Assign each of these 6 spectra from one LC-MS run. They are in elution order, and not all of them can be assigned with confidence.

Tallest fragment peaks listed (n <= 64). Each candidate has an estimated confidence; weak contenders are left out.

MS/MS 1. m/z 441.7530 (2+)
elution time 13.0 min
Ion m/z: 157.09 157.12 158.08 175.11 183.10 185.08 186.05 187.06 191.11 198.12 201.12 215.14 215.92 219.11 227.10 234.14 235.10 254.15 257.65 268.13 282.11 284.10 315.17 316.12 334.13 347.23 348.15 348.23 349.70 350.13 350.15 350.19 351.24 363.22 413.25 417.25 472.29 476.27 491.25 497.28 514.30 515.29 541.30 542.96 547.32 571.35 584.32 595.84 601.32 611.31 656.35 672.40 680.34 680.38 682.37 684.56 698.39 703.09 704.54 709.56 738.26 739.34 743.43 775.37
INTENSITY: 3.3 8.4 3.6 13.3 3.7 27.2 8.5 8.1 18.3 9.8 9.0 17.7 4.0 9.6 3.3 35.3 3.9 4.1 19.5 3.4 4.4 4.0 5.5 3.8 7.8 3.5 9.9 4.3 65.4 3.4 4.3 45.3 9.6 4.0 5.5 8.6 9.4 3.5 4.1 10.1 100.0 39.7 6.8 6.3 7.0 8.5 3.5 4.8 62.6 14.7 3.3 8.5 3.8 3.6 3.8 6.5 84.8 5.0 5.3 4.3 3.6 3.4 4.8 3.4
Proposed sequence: ALPSPIER
How sure: 0.95
Modifications: none
Measured neutral mass: 881.491 Da
Order not fixed by the main ion series: A1-L2, I6-R8
Interpreted peaks:
y(3) 417.25
y(4) 514.30
y(5) 601.32
y(6) 698.39
y(6)++ 349.70
y(4)-NH3 497.28
y(6)-H2O 680.38

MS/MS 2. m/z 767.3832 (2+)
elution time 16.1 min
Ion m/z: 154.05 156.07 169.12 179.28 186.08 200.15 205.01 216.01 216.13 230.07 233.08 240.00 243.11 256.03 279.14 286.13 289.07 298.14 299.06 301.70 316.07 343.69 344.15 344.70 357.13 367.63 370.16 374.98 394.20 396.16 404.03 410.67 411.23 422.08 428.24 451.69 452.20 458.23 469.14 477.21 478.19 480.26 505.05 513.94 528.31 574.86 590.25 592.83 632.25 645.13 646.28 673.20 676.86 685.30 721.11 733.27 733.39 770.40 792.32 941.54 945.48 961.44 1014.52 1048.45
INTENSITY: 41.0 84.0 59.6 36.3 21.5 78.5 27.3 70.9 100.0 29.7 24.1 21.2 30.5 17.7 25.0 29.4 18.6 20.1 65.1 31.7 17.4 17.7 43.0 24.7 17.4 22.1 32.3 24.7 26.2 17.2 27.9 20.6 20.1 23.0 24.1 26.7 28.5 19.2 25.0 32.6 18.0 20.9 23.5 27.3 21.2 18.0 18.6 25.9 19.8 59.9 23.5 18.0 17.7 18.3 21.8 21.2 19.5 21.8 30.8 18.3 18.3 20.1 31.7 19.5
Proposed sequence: GQGTLSVVTM[+15.9949]YYAK
How sure: 0.60
Measured neutral mass: 1532.752 Da
Interpreted peaks:
b(3) 243.11
b(4) 344.15

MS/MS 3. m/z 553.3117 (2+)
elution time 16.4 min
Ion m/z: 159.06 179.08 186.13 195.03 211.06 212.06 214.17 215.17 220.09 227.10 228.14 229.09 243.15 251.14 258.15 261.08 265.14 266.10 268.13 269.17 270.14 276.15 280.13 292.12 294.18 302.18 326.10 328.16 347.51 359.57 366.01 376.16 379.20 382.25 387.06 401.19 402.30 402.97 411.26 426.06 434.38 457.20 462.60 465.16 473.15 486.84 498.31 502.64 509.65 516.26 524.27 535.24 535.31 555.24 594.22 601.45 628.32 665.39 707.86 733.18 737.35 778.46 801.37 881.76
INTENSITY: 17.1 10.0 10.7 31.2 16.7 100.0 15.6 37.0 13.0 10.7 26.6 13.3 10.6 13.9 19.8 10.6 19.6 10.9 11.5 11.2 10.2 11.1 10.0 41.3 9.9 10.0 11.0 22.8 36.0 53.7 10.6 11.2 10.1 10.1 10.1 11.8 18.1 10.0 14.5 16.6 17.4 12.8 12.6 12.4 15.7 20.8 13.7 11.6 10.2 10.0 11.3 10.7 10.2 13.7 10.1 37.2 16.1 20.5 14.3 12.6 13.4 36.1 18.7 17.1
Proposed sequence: NNVILYLEK
How sure: 0.90
Modifications: none
Measured neutral mass: 1104.609 Da
Order not fixed by the main ion series: L5-L7, E8-K9
Interpreted peaks:
y(2) 276.15
y(5) 665.39
y(6) 778.46
b(2) 229.09
b(3) 328.16
y(2)-H2O 258.15
b(2)-NH3 212.06

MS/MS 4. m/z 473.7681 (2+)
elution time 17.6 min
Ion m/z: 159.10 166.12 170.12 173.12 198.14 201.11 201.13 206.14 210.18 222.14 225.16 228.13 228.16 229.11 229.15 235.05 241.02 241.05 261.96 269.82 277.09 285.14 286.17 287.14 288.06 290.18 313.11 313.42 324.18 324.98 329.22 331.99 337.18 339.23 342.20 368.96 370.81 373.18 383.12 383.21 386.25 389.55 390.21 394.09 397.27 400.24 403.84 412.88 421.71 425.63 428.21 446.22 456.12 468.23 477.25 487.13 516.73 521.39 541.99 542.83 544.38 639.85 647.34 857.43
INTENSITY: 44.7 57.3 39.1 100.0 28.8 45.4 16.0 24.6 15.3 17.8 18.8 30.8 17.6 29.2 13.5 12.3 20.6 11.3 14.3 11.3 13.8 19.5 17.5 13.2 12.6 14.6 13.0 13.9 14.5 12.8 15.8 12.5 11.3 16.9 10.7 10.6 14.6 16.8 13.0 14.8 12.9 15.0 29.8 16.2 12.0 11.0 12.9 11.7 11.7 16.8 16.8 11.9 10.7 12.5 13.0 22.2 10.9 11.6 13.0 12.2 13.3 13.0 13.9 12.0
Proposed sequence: SLVSGLWGK
How sure: 0.45
Alternative assignments: RAATRGASR via the M+1 peak [0.10]
Another sequence also explains some of the peaks.
Measured neutral mass: 945.522 Da
Interpreted peaks, assuming the first:
y(3) 390.21
y(6) 647.34
y(6)++ 324.18
b(2) 201.13

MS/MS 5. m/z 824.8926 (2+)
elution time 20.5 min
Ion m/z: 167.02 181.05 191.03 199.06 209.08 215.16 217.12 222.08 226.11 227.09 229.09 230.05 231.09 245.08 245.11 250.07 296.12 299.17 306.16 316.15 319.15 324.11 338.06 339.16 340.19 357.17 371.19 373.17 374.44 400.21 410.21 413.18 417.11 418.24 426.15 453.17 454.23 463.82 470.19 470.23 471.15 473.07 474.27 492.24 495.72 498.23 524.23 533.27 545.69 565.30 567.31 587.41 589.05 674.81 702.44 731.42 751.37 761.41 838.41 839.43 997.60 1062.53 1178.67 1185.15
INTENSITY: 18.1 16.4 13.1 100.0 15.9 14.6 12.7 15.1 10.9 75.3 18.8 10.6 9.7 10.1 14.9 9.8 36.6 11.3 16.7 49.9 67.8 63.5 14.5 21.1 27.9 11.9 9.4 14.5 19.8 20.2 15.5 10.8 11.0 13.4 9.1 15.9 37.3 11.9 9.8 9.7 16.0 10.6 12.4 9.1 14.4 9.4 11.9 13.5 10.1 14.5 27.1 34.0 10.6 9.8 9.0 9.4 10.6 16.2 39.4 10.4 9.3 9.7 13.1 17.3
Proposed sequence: EDPEVQISWFVDGK
How sure: 0.90
Modifications: none
Measured neutral mass: 1647.771 Da
Order not fixed by the main ion series: E1-D2, P3-I7, F10-K14
Interpreted peaks:
y(5) 565.30
y(6) 751.37
y(7) 838.41
b(2) 245.08
y(9)-NH3 1062.53
b(3)-H2O 324.11

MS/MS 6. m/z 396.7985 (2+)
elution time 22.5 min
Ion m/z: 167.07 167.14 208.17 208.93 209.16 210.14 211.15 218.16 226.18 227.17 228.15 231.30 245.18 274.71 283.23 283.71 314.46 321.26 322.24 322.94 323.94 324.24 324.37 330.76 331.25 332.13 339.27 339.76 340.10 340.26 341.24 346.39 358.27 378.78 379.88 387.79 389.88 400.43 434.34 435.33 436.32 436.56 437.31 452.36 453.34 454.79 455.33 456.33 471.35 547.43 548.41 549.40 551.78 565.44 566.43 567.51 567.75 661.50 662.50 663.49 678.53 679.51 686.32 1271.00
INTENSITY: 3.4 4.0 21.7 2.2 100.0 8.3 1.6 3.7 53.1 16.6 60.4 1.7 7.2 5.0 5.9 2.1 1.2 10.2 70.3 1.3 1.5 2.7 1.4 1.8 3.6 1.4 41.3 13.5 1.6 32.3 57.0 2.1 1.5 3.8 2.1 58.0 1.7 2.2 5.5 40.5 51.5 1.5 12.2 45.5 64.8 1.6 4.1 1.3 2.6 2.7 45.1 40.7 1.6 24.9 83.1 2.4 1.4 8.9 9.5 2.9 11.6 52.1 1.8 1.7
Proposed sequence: unidentified
Measured neutral mass: 791.582 Da

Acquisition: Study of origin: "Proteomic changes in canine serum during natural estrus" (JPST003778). Conditions of this sample: organism: Canis lupus familiaris; material: serum. Digestion was done with trypsin.